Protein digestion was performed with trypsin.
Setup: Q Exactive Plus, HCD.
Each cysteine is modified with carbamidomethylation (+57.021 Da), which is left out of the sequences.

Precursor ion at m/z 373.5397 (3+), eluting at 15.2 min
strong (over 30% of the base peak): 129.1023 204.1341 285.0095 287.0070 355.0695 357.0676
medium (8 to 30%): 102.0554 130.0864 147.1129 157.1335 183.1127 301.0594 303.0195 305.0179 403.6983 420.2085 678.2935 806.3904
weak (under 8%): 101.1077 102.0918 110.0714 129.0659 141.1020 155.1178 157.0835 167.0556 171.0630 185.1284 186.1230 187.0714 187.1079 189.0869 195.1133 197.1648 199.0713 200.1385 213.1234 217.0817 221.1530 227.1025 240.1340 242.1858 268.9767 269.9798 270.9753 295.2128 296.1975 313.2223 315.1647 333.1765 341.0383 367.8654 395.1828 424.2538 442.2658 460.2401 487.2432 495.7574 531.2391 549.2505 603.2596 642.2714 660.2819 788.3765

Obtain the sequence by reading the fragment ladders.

Given a precursor m/z of 373.5397 and a charge of 3+, the neutral mass equals 1117.597 Da.

y ladder, starting at 19.018 for water plus a proton, read from the C-terminus:
y1 147.1129: +128.0951 = K
y2 204.1341: +57.0212 = G
y3 333.1765: +129.0424 = E
y4 420.2085: +87.0320 = S
y5 549.2505: +129.0420 = E
y6 678.2935: +129.0430 = E
y7 806.3904: +128.0969 = K
From: last y ion; to: whole peptide (MH+); difference: 312.21 = tentatively R + R

b series, read from the N-terminus, starting from a proton (1.007):
b2 200.1385: +199.1312 = perhaps A + K (order unknown)
b3 313.2223: +113.0838 = L/I

So far the sequence reads (199.1312 Da)LKEESEGK, with masses in place of the unread parts. Any L could be I.

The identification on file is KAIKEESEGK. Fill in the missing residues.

Gap 199.1312 -> KA (199.132)
Calculated mass 1117.598 Da; observed 1117.597 Da.

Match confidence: high
Explained peaks: a1 (101.1077) | immonium E (102.0554) | y1-H2O (129.1023) | y1-NH3 (130.0864) | y1 (147.1129) | b2-NH3 (183.1127) | y2-H2O (186.1230) | y2-NH3 (187.1079) | b2 (200.1385) | y2 (204.1341) | b3-H2O (295.2128) | b3-NH3 (296.1975) | b3 (313.2223) | y3-H2O (315.1647) | y3 (333.1765) | precursor-NH3^3 (367.8654) | y7-NH3^2 (395.1828) | y7^2 (403.6983) | y4 (420.2085) | int(AIKE) (442.2658) | y8^2 (460.2401) | y9-NH3^2 (487.2432) | y9^2 (495.7574) | y5-H2O (531.2391) | y5 (549.2505) | y6-H2O (660.2819) | y6 (678.2935) | y7-H2O (788.3765) | y7 (806.3904)